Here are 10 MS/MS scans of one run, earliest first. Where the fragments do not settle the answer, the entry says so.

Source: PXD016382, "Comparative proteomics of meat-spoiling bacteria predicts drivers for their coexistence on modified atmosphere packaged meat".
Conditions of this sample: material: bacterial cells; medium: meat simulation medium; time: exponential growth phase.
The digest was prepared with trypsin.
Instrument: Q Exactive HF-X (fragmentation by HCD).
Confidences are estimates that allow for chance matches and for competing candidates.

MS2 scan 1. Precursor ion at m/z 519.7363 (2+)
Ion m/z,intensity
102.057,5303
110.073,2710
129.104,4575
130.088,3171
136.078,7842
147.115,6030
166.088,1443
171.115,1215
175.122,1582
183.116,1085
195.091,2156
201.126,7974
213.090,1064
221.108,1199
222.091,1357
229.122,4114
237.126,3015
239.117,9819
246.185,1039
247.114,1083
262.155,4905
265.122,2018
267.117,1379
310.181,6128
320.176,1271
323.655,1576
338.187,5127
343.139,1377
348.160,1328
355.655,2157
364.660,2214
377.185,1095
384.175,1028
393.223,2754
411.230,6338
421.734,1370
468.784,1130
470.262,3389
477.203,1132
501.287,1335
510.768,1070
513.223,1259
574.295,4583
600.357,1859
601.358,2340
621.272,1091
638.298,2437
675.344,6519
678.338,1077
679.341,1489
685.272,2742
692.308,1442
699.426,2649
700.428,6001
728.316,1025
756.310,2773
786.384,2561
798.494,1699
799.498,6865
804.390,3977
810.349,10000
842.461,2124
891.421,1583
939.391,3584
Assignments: 102.06 -> imm(E) | 175.12 -> y1 | 201.13 -> a2 | 229.12 -> b2 | 262.16 -> y2 | 377.19 -> y3 | 621.27 -> y5-NH3 | 638.30 -> y5 | 810.35 -> y7 | 939.39 -> y8
Assignment: VEGN[+0.9840]NFDSR (confident)
Calculated mass: 1037.4414 Da
Share of listed intensity explained: 22%

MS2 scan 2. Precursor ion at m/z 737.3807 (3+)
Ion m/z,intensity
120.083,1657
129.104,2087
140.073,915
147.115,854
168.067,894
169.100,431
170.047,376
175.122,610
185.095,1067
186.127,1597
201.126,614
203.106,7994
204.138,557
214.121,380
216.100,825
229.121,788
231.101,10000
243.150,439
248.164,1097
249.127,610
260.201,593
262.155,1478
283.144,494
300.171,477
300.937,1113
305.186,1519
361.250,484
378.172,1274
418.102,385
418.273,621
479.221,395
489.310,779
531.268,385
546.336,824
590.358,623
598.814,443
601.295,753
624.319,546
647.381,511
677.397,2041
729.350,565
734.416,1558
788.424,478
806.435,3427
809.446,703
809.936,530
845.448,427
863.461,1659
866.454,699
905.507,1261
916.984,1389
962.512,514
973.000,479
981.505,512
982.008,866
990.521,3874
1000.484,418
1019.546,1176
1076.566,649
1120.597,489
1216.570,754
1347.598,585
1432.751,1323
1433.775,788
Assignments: 120.08 -> imm(F) | 129.10 -> y1-H2O | 147.12 -> y1 | 186.13 -> int NV-CO | 201.13 -> int VE-CO | 203.11 -> a2 | 214.12 -> int NV | 216.10 -> int TN | 229.12 -> int VE | 231.10 -> b2 | 248.16 -> y2 | 249.13 -> int FT | 300.17 -> int NK[+57.0215] | 361.25 -> y3 | 378.17 -> b3 | 479.22 -> b4 | 489.31 -> y5 | 590.36 -> y6 | 677.40 -> y7 | 788.42 -> y8-H2O | 806.44 -> y8 | 866.45 -> y16 2+ | 905.51 -> y9 | 916.98 -> y17 2+ | 981.51 -> y18-H2O 2+ | 982.01 -> y18-NH3 2+ | 990.52 -> y18 2+ | 1019.55 -> y10 | 1120.60 -> y11 | 1432.75 -> y14
Assignment: TEFTNK[+57.0215]PNTTNVESTGAITK (likely)

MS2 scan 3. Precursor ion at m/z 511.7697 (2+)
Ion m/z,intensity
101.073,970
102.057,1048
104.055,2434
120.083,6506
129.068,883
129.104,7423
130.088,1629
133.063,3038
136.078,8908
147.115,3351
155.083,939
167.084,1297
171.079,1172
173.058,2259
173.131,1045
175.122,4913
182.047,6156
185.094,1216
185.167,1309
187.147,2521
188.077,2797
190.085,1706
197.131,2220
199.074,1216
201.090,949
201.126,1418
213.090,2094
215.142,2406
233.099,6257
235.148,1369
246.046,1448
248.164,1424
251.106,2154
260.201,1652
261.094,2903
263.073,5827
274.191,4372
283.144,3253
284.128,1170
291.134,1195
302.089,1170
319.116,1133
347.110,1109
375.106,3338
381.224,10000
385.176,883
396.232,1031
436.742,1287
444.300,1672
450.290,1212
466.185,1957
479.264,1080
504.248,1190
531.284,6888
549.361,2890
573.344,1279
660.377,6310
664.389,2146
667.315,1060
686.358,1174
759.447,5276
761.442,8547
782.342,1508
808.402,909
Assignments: 102.06 -> imm(E) | 104.06 -> imm(M) | 120.08 -> imm(F) | 175.12 -> y1 | 233.10 -> a2 | 261.09 -> b2 | 381.22 -> y6 2+ | 436.74 -> y7-H2O 2+ | 450.29 -> y3 | 549.36 -> y4 | 664.39 -> y5 | 761.44 -> y6
Assignment: MEPDVFKR isolated at M+1 (confident)
Calculated mass: 1020.5063 Da
Share of listed intensity explained: 29%

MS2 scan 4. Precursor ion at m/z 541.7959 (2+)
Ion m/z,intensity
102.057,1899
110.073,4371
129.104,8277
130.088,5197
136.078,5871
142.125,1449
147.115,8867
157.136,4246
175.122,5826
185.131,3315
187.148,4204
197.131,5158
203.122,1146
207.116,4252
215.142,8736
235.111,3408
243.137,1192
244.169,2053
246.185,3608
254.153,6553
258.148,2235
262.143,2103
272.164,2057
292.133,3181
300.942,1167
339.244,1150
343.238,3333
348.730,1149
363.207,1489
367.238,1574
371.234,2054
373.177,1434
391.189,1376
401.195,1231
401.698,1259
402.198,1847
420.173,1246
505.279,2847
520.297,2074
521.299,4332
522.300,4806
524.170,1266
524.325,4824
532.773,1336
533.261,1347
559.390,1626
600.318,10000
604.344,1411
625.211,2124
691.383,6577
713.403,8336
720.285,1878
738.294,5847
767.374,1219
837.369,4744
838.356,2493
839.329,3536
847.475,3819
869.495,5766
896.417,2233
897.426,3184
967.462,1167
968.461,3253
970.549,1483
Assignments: 136.08 -> imm(Y) | 175.12 -> y1 | 207.12 -> a2 | 235.11 -> b2 | 292.13 -> b3 | 505.28 -> y5 | 604.34 -> y6 | 691.38 -> y7 | 847.48 -> y9
Assignment: YAGVSVGSVSR isolated at M+1 (confident)
Calculated mass: 1080.5564 Da
Share of listed intensity explained: 17%

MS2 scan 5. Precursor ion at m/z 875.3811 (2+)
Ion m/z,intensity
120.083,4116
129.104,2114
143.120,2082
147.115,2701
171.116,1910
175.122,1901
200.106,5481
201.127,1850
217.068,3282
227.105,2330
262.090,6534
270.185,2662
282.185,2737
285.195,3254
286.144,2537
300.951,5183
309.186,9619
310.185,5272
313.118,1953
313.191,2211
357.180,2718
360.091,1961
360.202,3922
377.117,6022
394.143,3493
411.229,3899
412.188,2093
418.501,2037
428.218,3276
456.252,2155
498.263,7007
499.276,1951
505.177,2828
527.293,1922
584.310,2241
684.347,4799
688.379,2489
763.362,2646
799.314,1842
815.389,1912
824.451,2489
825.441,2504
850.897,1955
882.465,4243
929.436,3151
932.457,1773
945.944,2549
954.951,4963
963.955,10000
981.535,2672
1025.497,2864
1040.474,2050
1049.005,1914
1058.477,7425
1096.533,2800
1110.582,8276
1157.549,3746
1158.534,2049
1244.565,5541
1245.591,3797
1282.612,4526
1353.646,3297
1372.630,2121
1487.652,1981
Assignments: 129.10 -> y1-H2O | 147.12 -> y1 | 262.09 -> b2 | 310.19 -> y2 | 313.12 -> b3-CH4SO | 360.09 -> b3-NH3 | 377.12 -> b3 | 411.23 -> y3 | 498.26 -> y4 | 505.18 -> b4 | 684.35 -> y5 | 815.39 -> y6 | 929.44 -> y7 | 1040.47 -> y8-H2O | 1058.48 -> y8 | 1157.55 -> y9 | 1244.57 -> y10 | 1372.63 -> y11 | 1487.65 -> y12
Assignment: M[+15.9949]NDQSVENMWSTYK isolated at M+1 (confident)
Calculated mass: 1747.7182 Da
Share of listed intensity explained: 33%

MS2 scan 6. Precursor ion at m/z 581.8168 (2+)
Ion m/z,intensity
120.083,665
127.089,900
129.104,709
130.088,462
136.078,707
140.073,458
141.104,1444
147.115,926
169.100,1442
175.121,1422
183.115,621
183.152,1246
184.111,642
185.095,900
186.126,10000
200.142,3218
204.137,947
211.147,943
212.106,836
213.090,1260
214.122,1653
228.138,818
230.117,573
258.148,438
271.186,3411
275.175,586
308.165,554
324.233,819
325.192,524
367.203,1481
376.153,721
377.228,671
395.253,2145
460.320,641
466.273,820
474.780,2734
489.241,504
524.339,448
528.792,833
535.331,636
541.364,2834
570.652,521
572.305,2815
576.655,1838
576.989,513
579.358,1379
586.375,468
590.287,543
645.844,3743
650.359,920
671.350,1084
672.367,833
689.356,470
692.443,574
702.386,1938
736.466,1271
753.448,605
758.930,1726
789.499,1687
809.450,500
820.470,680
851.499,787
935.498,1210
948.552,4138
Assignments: 120.08 -> imm(F) | 129.10 -> y1-H2O | 130.09 -> y1-NH3 | 147.12 -> y1 | 186.13 -> y2-H2O | 200.14 -> a2 | 204.14 -> y2 | 228.14 -> b2 | 258.15 -> y3-NH3 | 275.18 -> y3 | 535.33 -> y5 | 650.36 -> y6 | 820.47 -> y8 | 935.50 -> y9
Assignment: NLDGLN[+0.9840]FLAGK (probable)
Calculated mass: 1161.6030 Da
Share of listed intensity explained: 26%

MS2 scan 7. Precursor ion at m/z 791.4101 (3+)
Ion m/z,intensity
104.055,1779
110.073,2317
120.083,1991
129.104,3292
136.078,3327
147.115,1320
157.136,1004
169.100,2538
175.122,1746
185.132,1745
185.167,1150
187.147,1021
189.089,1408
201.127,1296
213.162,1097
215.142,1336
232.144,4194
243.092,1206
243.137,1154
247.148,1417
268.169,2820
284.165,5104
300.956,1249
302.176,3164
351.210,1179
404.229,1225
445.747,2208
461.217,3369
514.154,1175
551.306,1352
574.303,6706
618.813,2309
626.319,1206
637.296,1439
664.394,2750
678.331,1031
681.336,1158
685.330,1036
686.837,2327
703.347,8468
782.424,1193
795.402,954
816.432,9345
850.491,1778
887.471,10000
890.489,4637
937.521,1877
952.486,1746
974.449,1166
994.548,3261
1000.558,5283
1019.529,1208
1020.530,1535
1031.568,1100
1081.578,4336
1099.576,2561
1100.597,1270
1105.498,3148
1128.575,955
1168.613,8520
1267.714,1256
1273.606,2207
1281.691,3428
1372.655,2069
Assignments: 104.06 -> imm(M) | 175.12 -> y1 | 232.14 -> y2 | 268.17 -> int PAV | 461.22 -> y4 | 574.30 -> y5 | 637.30 -> b12 2+ | 685.33 -> y6-H2O | 686.84 -> b13 2+ | 703.35 -> y6 | 816.43 -> y7 | 887.47 -> y8 | 974.45 -> b9 | 1000.56 -> y9 | 1105.50 -> b10 | 1267.71 -> y12 | 1372.66 -> b13
Assignment: LKETTGNN[+0.9840]DMPAVIALELNDGR (possible); alternatively LKETTGN[+0.9840]NDMPAVIALELNDGR (possible)
Localization is not certain.

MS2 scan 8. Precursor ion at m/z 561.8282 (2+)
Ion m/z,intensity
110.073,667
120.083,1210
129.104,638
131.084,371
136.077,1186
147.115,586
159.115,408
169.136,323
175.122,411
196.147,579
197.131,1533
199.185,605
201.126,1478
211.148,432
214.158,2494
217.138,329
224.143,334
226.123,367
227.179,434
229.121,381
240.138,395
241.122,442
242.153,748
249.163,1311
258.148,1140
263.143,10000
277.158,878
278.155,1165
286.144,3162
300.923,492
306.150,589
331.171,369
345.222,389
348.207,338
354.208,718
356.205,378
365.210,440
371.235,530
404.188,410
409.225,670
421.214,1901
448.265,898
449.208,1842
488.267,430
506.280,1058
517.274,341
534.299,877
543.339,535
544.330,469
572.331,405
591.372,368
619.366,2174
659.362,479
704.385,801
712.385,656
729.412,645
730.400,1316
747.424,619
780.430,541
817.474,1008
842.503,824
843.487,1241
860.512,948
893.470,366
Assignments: 110.07 -> imm(H) | 120.08 -> imm(F) | 214.16 -> a2 | 224.14 -> b2-H2O | 242.15 -> b2 | 263.14 -> y2 | 348.21 -> int PIH | 365.21 -> b7-H2O 2+ | 409.23 -> int IHSA | 506.28 -> int PIHSA | 534.30 -> y5 | 572.33 -> b5-NH3 | 619.37 -> int PIHSAL | 659.36 -> b6-NH3 | 729.41 -> b7-H2O | 730.40 -> b7-NH3 | 747.42 -> b7 | 842.50 -> b8-H2O | 843.49 -> b8-NH3 | 860.51 -> b8
Assignment: QLPIHSALPF (likely)

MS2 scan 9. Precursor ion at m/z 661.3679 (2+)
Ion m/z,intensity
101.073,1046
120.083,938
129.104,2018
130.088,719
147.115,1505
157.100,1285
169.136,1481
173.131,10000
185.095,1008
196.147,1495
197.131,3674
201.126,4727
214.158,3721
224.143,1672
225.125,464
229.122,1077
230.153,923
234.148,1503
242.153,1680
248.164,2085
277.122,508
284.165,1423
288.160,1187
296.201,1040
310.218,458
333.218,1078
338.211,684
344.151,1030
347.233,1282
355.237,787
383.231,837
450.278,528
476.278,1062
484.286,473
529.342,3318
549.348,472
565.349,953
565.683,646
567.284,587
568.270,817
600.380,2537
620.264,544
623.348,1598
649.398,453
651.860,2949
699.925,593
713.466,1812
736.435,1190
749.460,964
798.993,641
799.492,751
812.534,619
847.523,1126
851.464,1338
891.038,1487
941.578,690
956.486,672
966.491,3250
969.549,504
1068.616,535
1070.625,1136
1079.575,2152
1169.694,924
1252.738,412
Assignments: 101.07 -> a1 | 120.08 -> imm(F) | 129.10 -> y1-H2O | 130.09 -> y1-NH3 | 147.12 -> y1 | 214.16 -> a2 | 224.14 -> b2-H2O | 225.13 -> b2-NH3 | 230.15 -> y2-H2O | 242.15 -> b2 | 248.16 -> y2 | 338.21 -> b3-NH3 | 344.15 -> int IDD | 347.23 -> y3 | 355.24 -> b3 | 476.28 -> y4 | 567.28 -> b5-H2O | 568.27 -> b5-NH3 | 623.35 -> y5 | 651.86 -> parent-H2O 2+ | 736.44 -> y6 | 851.46 -> y7 | 956.49 -> b8-H2O | 966.49 -> y8 | 1079.58 -> y9
Assignment: QLIDDLFEVTK isolated at M+1 (confident)
Calculated mass: 1319.6973 Da
Share of listed intensity explained: 40%

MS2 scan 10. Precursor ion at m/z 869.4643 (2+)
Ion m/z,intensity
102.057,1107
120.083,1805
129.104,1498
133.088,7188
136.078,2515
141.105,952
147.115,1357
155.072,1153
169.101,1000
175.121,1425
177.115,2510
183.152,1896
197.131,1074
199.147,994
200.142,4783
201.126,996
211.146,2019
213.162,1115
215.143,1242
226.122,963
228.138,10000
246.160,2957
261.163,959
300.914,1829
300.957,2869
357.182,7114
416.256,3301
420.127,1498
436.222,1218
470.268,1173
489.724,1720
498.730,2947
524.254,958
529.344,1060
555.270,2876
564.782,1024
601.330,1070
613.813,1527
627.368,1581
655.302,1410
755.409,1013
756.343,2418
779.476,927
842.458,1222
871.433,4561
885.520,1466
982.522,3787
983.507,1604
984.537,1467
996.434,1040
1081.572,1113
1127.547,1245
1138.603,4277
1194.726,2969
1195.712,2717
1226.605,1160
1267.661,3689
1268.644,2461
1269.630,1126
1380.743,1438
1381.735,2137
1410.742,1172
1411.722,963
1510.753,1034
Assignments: 102.06 -> imm(E) | 136.08 -> imm(Y) | 175.12 -> y1 | 200.14 -> a2 | 228.14 -> b2 | 246.16 -> y2 | 357.18 -> b3 | 470.27 -> b4 | 524.25 -> y4 | 655.30 -> y5 | 755.41 -> b7 | 756.34 -> y6 | 982.52 -> y8 | 1081.57 -> y9 | 1138.60 -> y10 | 1267.66 -> y11 | 1380.74 -> y12 | 1381.74 -> y12 isotope
Assignment: NLEIEGVLLTMYDAR isolated at M+1 (confident)
Calculated mass: 1735.8815 Da
Share of listed intensity explained: 40%